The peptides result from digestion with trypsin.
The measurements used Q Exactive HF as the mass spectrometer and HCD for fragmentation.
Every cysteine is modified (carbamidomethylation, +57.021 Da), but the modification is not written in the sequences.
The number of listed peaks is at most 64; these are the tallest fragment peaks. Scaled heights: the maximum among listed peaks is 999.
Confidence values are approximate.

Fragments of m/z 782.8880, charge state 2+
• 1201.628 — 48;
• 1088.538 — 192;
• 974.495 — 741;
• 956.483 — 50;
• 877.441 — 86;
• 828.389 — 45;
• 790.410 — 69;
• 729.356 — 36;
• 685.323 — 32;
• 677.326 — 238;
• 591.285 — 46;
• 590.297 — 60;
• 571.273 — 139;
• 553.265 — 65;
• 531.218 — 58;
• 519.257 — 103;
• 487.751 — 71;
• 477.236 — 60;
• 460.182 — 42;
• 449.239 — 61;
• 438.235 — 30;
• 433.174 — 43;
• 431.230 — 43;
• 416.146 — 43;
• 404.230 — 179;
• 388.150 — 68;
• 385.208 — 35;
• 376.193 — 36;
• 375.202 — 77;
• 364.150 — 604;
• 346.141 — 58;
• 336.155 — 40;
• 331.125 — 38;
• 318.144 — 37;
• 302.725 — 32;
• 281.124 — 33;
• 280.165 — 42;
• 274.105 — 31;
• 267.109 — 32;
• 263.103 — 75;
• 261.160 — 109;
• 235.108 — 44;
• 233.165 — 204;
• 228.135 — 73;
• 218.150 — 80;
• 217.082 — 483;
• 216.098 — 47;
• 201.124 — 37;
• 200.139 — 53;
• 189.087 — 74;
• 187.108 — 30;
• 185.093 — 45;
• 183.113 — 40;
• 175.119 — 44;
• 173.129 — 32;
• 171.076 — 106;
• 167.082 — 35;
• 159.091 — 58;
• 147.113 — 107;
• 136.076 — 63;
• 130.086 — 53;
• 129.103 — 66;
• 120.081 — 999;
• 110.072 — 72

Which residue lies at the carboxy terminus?
K, lysine.

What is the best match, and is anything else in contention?
TDFLNPSISADWAK - 0.99

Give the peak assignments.
imm F at 120.08; y1-H2O at 129.10; y1-NH3 at 130.09; y1 at 147.11; imm W at 159.09; internal PS-H2O at 167.08; internal PS at 185.09; a2 at 189.09; y2-H2O at 200.14; y2-NH3 at 201.12; b2 at 217.08; y2 at 218.15; internal LN at 228.14; internal FL-CO at 233.17; internal DF-CO at 235.11; internal FL at 261.16; internal DF at 263.10; internal SAD at 274.11; a3 at 336.16; b3-H2O at 346.14; b3 at 364.15; internal FLN at 375.20; internal PSIS at 385.21; y3 at 404.23; a4 at 449.24; internal SADW at 460.18; b4 at 477.24; y9++ at 487.75; y4 at 519.26; internal PSISAD at 571.27; y5 at 590.30; y6 at 677.33; y7 at 790.41; y8 at 877.44; y9-H2O at 956.48; y9 at 974.50; y10 at 1088.54; y11 at 1201.63

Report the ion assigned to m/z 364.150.
What appears at m/z 364.150 is b3, namely the first 3 residues (TDF), charge 1+.

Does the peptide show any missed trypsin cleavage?
It has none.